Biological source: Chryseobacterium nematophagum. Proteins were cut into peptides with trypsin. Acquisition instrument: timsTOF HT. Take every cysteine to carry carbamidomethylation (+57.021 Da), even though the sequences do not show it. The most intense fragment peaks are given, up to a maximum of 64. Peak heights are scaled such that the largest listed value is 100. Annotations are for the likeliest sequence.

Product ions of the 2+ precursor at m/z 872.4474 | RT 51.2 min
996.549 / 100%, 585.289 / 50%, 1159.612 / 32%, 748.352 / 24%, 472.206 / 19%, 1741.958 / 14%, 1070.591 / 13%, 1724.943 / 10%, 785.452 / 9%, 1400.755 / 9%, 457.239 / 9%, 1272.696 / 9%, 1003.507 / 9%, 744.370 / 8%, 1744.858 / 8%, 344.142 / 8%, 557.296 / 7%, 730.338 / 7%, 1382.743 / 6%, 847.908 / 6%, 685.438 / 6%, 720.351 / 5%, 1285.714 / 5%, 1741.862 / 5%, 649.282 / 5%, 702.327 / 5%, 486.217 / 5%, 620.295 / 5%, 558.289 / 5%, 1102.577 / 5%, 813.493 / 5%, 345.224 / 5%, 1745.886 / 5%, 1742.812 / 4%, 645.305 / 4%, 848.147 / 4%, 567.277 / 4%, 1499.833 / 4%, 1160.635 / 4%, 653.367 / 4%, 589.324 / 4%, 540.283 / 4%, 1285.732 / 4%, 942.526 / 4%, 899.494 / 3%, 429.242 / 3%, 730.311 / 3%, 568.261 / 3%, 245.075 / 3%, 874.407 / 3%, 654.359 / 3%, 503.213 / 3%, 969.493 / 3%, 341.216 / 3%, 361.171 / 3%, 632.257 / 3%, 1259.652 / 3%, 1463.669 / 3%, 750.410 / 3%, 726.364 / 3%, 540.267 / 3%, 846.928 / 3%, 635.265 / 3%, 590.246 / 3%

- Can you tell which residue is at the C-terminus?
  Arginine, symbol R.

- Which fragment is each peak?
  589.324 (y5); 785.452 (y7 +PV); 899.494 (y8 +N); 996.549 (y9 +P); 1159.612 (y10 +Y); 1272.696 (y11 +L); 1400.755 (y12 +Q); 1499.833 (y13 +V); 750.410 (y13++); 245.075 (b2 +DE); 344.142 (b3 +V); 472.206 (b4 +Q); 585.289 (b5 +L); 748.352 (b6 +Y); 1382.743 (y12-H2O); 567.277 (b5-H2O); 568.261 (b5-NH3); 730.338 (b6-H2O); 557.296 (a5); 341.216 (int(VQL))

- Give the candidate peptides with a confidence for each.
  DEVQLYPNPVSDVLR
Confidence: very strong
Apparently also in the isolation window: TQNLTIQEQLNIGIR [z=2] - 345.224 (y3); 457.239 (b4); 558.289 (b5); 685.438 (y6); 813.493 (y7); 1070.591 (y9)